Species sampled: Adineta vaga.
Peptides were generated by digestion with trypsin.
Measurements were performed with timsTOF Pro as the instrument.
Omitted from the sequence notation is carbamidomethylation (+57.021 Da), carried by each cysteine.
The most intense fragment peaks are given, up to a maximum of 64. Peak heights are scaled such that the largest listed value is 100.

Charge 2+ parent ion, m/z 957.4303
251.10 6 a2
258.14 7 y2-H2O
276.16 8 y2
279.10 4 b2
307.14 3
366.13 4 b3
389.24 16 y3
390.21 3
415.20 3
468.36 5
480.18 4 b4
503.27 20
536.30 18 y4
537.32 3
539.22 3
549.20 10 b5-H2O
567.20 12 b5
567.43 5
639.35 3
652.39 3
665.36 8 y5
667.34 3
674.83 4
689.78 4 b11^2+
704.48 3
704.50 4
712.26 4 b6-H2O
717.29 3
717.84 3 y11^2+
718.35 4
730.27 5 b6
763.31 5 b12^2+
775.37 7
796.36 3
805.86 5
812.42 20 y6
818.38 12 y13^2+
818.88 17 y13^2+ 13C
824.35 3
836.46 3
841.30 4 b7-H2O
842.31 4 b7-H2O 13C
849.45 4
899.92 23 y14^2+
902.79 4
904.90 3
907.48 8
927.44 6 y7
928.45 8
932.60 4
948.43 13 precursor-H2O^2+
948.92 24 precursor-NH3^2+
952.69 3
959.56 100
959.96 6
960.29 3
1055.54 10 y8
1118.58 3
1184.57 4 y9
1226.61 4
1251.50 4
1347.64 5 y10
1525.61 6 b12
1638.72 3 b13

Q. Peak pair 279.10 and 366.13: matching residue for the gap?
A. Peak-to-peak difference 87.03; matches serine (S), residue mass 87.03.

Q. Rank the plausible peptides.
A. DYSNSYEKDFEFIEK
Estimated confidence: 99%

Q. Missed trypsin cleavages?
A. 1; cleavage was missed after K8.

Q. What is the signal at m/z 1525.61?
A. m/z 1525.61 is labelled b12, which refers to the first 12 residues (DYSNSYEKDFEF), charge 1+.

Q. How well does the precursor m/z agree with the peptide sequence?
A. Error +4.9 ppm vs. calculated m/z 957.4256.

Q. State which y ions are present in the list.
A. y2, y3, y4, y5, y6, y7, y8, y9, y10, y11, y13 and y14.